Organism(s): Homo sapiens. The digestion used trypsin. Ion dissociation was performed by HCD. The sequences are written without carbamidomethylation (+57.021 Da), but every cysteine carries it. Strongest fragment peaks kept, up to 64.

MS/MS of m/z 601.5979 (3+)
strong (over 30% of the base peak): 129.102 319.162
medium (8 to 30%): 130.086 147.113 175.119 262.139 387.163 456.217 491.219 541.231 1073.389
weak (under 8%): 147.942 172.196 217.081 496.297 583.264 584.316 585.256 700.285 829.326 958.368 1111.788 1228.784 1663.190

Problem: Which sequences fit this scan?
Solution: {"DRDSKKDEEDEHGDK": "almost certain, 99%"}

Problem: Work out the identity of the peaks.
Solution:
y1-H2O	129.102
y3	319.162
y1	147.113
y1-NH3	130.086
y9	1073.389
y2	262.139
y4	456.217
b3	387.163
y6	700.285
y5	585.256
y8	958.368
y7	829.326

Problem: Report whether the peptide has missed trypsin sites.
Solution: Yes, 3: after R2, K5 and K6.

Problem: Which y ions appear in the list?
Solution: y1, y2, y3, y4, y5, y6, y7, y8 and y9.

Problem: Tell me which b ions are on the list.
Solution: b3.